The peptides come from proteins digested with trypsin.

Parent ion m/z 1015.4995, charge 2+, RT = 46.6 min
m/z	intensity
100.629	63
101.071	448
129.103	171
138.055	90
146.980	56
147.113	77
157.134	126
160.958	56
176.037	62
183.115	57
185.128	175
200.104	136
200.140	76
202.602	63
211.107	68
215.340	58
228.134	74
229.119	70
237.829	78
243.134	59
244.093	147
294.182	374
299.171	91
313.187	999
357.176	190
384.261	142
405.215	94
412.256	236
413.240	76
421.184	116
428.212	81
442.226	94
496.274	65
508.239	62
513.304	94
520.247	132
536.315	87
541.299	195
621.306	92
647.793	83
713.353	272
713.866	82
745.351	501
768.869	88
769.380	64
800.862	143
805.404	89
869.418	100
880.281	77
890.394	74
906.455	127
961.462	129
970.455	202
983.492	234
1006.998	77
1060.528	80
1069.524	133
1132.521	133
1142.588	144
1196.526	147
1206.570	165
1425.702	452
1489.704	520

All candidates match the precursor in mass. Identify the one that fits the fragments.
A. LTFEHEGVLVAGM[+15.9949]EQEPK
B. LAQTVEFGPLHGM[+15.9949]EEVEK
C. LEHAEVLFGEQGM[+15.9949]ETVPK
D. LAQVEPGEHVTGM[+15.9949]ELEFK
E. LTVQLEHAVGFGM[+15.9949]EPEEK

Chosen: D (LAQVEPGEHVTGM[+15.9949]ELEFK). The matched b and y ions number 1 for A, 5 for B, 2 for C, 13 for D and 2 for E.

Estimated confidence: 0.99
Annotation: {"101.071": "immonium Q", "129.103": "y1-H2O", "147.113": "y1", "157.134": "a2", "185.128": "b2", "200.104": "int AQ", "200.140": "int QV-CO", "211.107": "int VE-H2O", "228.134": "int QV", "229.119": "int VE", "243.134": "int EL", "294.182": "y2", "299.171": "int AQV", "313.187": "b3", "357.176": "int QVE", "384.261": "a4", "405.215": "y3-H2O", "412.256": "b4", "421.184": "int PGEH", "428.212": "int AQVE", "513.304": "a5", "536.315": "y4", "541.299": "b5", "713.353": "y13-CH4SO++", "745.351": "y13++", "800.862": "y14-H2O++", "805.404": "y7-CH4SO", "869.418": "y7", "906.455": "y8-CH4SO", "970.455": "y8", "1069.524": "y9", "1142.588": "y10-CH4SO", "1206.570": "y10", "1425.702": "y13-CH4SO", "1489.704": "y13"}